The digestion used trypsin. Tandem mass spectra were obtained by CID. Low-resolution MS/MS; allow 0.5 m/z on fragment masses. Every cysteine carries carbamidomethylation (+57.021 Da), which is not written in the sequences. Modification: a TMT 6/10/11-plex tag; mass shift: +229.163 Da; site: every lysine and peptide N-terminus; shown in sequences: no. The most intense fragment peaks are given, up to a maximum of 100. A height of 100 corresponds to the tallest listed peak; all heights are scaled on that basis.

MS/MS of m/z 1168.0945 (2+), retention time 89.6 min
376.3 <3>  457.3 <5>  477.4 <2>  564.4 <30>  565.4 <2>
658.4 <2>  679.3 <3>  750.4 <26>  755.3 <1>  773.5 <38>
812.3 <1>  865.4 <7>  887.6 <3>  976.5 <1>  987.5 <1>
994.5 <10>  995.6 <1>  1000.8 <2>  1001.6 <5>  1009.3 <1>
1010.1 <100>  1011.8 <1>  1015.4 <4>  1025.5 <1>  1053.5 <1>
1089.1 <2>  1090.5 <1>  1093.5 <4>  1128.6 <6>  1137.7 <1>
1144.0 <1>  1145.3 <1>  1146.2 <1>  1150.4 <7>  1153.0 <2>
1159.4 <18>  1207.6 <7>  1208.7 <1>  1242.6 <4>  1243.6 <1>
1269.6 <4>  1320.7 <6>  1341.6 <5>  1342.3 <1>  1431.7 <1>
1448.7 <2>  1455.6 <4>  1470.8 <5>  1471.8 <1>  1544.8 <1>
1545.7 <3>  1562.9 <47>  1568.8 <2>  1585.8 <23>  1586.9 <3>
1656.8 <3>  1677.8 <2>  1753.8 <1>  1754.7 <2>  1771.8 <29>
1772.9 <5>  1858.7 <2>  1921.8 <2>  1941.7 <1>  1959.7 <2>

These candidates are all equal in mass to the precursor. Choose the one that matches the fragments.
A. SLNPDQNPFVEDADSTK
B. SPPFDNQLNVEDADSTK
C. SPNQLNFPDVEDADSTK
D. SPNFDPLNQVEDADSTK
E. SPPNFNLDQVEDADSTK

Answer B: SPPFDNQLNVEDADSTK. b and y ion matches: 17 for A, 28 for B, 19 for C, 23 for D and 18 for E.

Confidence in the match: almost certain
Matched peaks: {"y16^2+": 1010.1, "y12": 1562.9, "b5": 773.5, "y3": 564.4, "b14": 1771.8, "y5": 750.4, "b12": 1585.8, "precursor-H2O^2+": 1159.4, "y7": 994.5, "y6": 865.4, "y9": 1207.6, "b8": 1128.6, "y10": 1320.7, "b10": 1341.6, "b11": 1470.8, "b14 13C": 1772.9, "b7": 1015.4, "b9": 1242.6, "y8": 1093.5, "b12 13C": 1586.9, "y12-NH3": 1545.7, "y1": 376.3, "y4": 679.3, "b13": 1656.8, "b6": 887.6, "y13": 1677.8, "b14-NH3": 1754.7, "y15": 1921.8, "y3 13C": 565.4, "b4": 658.4, "b12-NH3": 1568.8, "b11 13C": 1471.8, "b9 13C": 1243.6, "b14-H2O": 1753.8, "y9 13C": 1208.7, "y7 13C": 995.6, "y12-H2O": 1544.8}